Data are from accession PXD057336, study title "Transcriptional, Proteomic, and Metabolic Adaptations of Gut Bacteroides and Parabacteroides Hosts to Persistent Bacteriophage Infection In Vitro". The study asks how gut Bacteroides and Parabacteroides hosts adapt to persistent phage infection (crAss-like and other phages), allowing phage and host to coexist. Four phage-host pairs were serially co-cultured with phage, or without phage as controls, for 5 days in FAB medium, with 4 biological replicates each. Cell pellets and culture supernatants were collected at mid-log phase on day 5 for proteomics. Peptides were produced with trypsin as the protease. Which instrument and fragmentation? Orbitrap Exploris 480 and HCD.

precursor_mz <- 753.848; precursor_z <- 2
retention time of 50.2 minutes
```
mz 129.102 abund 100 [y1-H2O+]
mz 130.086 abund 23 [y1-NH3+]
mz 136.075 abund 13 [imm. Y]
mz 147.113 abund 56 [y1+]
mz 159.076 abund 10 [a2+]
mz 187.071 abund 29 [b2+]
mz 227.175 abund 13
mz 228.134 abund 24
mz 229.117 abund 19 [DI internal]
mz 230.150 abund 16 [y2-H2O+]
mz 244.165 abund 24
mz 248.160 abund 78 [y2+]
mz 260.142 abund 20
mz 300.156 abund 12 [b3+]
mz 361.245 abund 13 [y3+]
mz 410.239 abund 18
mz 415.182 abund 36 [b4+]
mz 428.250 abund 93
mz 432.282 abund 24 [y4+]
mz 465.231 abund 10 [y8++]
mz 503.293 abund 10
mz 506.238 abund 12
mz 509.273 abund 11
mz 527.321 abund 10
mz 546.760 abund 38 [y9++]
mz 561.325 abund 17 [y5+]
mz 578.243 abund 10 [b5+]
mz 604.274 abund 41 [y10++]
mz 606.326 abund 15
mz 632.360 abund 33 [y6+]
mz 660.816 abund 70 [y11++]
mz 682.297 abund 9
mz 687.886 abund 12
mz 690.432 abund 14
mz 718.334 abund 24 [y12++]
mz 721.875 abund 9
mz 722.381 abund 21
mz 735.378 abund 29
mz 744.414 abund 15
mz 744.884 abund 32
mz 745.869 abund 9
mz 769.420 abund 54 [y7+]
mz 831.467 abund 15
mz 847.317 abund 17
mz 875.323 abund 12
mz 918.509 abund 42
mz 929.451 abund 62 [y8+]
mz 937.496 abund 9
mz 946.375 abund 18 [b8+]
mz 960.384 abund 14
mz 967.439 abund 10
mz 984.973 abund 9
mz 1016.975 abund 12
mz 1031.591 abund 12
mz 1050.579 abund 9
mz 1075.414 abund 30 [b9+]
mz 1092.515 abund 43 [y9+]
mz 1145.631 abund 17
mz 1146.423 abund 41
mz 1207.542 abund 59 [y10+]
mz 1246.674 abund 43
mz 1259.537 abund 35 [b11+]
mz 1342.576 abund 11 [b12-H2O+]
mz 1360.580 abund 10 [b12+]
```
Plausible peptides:
1. ADIDYC[Carbamidomethyl]HAEALTK [99%]
Modified residues: carbamidomethylation on C6
Molecular formula: C64H99N17O23S
Share of listed intensity explained: 60%
Cleavages seen: 12 of 12
Order taken from the database: none
Apparently also in the isolation window: MKTNLSSQITLNR [z=2] - b2+ 260.142, y4+ 503.293, y7+ 831.467, y9+ 1031.591, y10+ 1145.631, y11+ 1246.674